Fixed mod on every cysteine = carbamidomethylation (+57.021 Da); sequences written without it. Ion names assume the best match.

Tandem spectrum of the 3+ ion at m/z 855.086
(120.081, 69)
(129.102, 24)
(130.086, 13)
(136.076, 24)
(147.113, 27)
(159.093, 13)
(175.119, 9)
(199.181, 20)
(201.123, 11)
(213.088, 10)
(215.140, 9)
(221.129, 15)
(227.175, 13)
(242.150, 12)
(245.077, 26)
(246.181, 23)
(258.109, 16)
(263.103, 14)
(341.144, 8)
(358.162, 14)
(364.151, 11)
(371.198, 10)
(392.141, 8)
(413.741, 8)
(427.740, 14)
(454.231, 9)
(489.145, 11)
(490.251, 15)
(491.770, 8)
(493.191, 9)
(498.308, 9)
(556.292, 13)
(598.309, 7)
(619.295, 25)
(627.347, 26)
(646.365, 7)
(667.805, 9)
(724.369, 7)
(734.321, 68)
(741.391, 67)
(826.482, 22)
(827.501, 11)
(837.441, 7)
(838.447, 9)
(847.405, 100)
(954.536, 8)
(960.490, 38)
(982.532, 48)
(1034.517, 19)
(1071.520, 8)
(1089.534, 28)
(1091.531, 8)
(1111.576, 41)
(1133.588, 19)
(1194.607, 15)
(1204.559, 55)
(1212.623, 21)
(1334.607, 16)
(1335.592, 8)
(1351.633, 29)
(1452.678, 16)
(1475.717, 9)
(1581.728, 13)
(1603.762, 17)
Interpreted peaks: 147.113 = y1 +K, 246.181 = y2 +V, 490.251 = y4 +DE, 619.295 = y5 +E, 734.321 = y6 +D, 847.405 = y7 +I, 960.490 = y8 +I, 1089.534 = y9 +E, 1204.559 = y10 +D, 1351.633 = y11 +F, 1452.678 = y12 +T, 1581.728 = y13 +E, 498.308 = b4, 627.347 = b5 +E, 741.391 = b6 +N, 371.198 = b6++, 427.740 = b7++ +L, 982.532 = b8 +Q, 491.770 = b8++, 1111.576 = b9 +E, 556.292 = b9++, 1212.623 = b10 +T, 1603.762 = b13 +FDE, 129.102 = y1-H2O, 130.086 = y1-NH3, 1071.520 = y9-H2O, 1334.607 = y11-NH3, 667.805 = y11-NH3++, 724.369 = b6-NH3, 837.441 = b7-NH3, 1194.607 = b10-H2O, 954.536 = a8, 199.181 = int(II-CO), 227.175 = int(II), 242.150 = int(LQ), 245.077 = int(DE), 258.109 = int(QE), 263.103 = int(FD), 358.162 = int(DIE), 364.151 = int(TFD), 489.145 = int(DEDE), 493.191 = int(ETFD), 120.081 = immonium F
Proposed peptide: LRDIENLQETFDEIIDEDEVK (prob. 99%)
PTMs: none
Elemental formula: C110H175N27O43
Monoisotopic mass: 2562.2337 Da
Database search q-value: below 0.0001
Protein: C3/C5 convertase (LOC127363596, A0A8C4EH92)
Location: 458-478
Residues the ladder does not order: L1-I4, D18-E19

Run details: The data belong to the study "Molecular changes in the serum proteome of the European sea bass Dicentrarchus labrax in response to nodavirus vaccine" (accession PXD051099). The sample is from Dicentrarchus labrax. The sample: material: blood serum. Enzyme: trypsin. The spectra were recorded on Orbitrap Exploris 480.